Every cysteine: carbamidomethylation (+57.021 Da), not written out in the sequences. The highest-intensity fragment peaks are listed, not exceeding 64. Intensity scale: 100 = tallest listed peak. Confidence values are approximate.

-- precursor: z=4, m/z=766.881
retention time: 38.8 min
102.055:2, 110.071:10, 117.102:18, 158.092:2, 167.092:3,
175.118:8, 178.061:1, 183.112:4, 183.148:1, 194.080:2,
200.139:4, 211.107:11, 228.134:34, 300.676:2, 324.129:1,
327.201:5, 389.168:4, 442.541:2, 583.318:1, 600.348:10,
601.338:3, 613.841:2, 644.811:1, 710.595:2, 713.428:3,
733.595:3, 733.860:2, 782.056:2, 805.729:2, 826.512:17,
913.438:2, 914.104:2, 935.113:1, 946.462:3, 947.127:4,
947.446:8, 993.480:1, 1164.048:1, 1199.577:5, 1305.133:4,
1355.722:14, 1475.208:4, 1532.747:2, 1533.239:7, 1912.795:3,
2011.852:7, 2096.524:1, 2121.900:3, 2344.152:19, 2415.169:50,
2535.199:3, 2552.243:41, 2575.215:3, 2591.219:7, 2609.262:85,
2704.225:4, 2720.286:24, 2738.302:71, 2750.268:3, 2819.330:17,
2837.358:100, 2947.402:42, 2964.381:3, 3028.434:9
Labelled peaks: y1 (175.118) | y6 (600.348) | y6++ (300.676) | y7 (713.428) | y8 (826.512) | y11++ (613.841) | y12 (1355.722) | y21 (2344.152) | y21+++ (782.056) | y22 (2415.169) | y22+++ (805.729) | y23 (2552.243) | y24 (2609.262) | y24++ (1305.133) | y25 (2738.302) | y25+++ (913.438) | y26 (2837.358) | y26+++ (946.462) | b2 (228.134) | b3 (327.201) | b26 (2819.330) | y1-NH3 (158.092) | y6-NH3 (583.318) | y22-NH3++ (1199.577) | y23-NH3 (2535.199) | y25-H2O (2720.286) | y27-H2O (2947.402) | b2-NH3 (211.107) | a2 (200.139) | precursor++ (1532.747) | EGH internal (324.129) | immonium E (102.055) | immonium H (110.071)
Peptide: VQVEGHANNTSGTEREEREDLIPLSGAR, 90%
Mods: none; Molecular formula: C125H206N42O48; Theoretical neutral mass: 3063.4970 Da; Cleavages seen: 13 of 27; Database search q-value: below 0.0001; From protein: OmpA-like domain-containing protein (HMPREF9195_00885, A0AA87NSX2); Location: 1283-1310; Order not shown by the fragments: V1-Q2, N8-E16, R18-D20, P23-G26

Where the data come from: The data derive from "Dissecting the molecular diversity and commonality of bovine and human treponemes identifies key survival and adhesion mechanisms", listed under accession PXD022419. Experimental condition: material: cell pellet. Peptides were produced with trypsin as the protease. Instrument: Q Exactive.